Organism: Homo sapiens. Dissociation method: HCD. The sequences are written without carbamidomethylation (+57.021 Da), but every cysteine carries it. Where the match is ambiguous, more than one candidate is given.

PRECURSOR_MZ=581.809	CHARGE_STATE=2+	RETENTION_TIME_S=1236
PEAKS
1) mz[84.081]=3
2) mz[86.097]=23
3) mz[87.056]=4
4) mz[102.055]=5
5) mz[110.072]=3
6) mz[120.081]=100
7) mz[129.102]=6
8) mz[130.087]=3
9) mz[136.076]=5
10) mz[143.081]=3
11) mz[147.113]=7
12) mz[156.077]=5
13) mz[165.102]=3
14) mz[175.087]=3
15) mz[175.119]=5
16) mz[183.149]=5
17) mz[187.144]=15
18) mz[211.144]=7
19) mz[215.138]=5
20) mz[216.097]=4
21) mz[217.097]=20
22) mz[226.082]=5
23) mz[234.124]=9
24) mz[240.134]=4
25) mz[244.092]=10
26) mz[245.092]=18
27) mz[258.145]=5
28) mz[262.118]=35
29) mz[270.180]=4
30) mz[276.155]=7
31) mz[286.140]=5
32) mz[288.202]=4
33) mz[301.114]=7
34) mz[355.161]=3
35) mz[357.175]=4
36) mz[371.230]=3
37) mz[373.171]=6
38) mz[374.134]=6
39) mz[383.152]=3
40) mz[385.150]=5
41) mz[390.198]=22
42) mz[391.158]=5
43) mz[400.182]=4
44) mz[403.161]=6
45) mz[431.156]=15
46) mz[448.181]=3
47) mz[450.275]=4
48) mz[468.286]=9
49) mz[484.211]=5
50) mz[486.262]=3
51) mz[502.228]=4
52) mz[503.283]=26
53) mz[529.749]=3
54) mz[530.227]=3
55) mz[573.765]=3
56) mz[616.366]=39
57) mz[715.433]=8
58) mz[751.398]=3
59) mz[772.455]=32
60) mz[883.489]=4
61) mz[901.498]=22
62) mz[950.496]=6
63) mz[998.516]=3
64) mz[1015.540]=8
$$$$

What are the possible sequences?
* FNEGVILNEK (prob. 99%)

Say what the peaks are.
84.081 = immonium K-NH3 | 86.097 = immonium L/I | 87.056 = immonium N | 102.055 = immonium E | 120.081 = immonium F | 129.102 = y1-H2O | 130.087 = y1-NH3 | 147.113 = y1 | 216.097 = int(NE-CO) | 226.082 = int(NE-H2O) | 234.124 = a2 | 244.092 = int(NE) | 245.092 = b2-NH3 | 258.145 = y2-H2O | 262.118 = b2 | 270.180 = int(GVI) | 276.155 = y2 | 286.140 = int(EGV) | 301.114 = int(NEG) | 357.175 = int(LNE) | 373.171 = y3-NH3 | 374.134 = b3-NH3 | 390.198 = y3 | 391.158 = b3 | 400.182 = int(NEGV) | 431.156 = b4-NH3 | 448.181 = b4 | 503.283 = y4 | 530.227 = b5-NH3 | 616.366 = y5 | 715.433 = y6 | 772.455 = y7 | 883.489 = y8-H2O | 901.498 = y8 | 998.516 = y9-NH3 | 1015.540 = y9

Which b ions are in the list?
b2, b3 and b4.

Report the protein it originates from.
ATP-binding cassette sub-family B member 10, mitochondrial (ABCB10, Q9NRK6), residues 477 to 486.

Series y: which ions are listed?
y1, y2, y3, y4, y5, y6, y7, y8 and y9.